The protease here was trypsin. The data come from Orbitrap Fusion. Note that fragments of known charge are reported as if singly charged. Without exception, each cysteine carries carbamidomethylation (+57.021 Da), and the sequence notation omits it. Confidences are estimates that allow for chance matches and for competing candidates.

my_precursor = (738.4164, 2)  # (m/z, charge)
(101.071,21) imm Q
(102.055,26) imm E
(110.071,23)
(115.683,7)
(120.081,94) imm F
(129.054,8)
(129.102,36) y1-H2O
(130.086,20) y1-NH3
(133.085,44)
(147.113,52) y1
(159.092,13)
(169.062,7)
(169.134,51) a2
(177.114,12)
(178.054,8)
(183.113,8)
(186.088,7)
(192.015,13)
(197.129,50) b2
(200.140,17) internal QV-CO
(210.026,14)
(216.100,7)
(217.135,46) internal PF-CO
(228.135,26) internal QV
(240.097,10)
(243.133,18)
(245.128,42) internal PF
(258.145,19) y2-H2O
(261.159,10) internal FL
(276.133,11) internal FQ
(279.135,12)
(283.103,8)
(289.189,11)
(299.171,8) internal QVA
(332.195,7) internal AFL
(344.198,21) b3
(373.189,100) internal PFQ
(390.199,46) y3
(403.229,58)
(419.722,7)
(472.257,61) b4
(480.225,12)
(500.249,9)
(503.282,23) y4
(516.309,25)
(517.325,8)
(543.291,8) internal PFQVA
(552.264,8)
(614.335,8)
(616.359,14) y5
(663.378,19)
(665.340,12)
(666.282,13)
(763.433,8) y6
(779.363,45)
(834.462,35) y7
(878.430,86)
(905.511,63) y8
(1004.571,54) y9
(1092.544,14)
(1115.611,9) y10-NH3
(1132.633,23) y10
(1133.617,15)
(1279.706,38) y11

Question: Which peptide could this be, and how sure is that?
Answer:
* VPFQVAAFLLNEK (almost certain, 99%)

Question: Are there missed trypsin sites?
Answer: Missed sites: 0.

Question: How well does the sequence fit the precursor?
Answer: -0.1 ppm, based on a calculated m/z of 738.4165.